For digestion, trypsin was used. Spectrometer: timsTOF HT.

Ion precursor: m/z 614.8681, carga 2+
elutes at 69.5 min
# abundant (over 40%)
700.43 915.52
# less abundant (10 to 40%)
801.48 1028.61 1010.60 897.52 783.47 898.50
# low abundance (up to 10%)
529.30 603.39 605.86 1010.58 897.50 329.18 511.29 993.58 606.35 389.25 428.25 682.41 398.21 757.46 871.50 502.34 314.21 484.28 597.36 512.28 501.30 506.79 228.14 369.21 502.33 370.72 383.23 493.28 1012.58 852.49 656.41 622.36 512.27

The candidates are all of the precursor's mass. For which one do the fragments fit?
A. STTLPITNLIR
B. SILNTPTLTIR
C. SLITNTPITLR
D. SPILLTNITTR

Answer: B
For the b and y ions, the match counts are 0 for A, 10 for B, 7 for C and 0 for D.

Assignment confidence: 99%
Fragment assignments: 228.14 -> int. LN; 314.21 -> b3; 329.18 -> int. LNT; 389.25 -> y3; 428.25 -> b4; 501.30 -> a5; 502.34 -> y4; 511.29 -> b5-H2O; 512.27 -> b5-NH3; 529.30 -> b5; 603.39 -> y5; 605.86 -> precursor-H2O++; 606.35 -> precursor-NH3++; 700.43 -> y6; 783.47 -> y7-H2O; 801.48 -> y7; 897.52 -> y8-H2O; 898.50 -> y8-NH3; 915.52 -> y8; 1010.60 -> y9-H2O; 1028.61 -> y9